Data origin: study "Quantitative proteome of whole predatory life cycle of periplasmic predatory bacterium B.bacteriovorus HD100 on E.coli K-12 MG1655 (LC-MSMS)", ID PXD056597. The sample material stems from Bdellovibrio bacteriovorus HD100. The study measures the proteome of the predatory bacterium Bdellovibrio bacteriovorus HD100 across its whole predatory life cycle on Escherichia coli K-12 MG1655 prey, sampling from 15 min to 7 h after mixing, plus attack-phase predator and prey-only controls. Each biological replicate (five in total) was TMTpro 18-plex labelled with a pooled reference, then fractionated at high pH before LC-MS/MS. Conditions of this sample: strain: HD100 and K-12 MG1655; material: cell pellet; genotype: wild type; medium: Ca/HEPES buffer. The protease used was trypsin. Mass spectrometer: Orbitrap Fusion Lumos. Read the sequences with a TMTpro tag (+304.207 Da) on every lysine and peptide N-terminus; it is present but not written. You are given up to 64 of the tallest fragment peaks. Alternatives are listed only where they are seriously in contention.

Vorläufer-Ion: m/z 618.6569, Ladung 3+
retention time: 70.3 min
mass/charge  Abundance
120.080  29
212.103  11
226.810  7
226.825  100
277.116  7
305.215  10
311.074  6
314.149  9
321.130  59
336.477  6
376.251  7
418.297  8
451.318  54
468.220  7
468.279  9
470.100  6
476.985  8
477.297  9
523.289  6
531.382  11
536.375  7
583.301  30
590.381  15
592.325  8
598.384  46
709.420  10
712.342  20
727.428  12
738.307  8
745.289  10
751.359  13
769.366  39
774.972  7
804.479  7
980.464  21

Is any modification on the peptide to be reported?
Negative.

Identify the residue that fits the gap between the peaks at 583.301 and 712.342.
The step is 129.041; glutamate (E) has residue mass 129.043 and matches it.

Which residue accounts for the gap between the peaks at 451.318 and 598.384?
Measured gap 147.066 versus residue mass 147.068: a match to phenylalanine (F).

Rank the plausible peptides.
YDEGPNFEFK
Confidence: very strong, 99%

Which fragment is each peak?
Imm-F: 120.08
internal PN: 212.10
internal FE: 277.12
whole tag: 305.22
y1: 451.32
b1: 468.28
b2: 583.30
y2: 598.38
y3-18: 709.42
b3: 712.34
y3: 727.43
b4-18: 751.36
b4: 769.37
b6: 980.46

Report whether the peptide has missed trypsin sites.
No site was missed.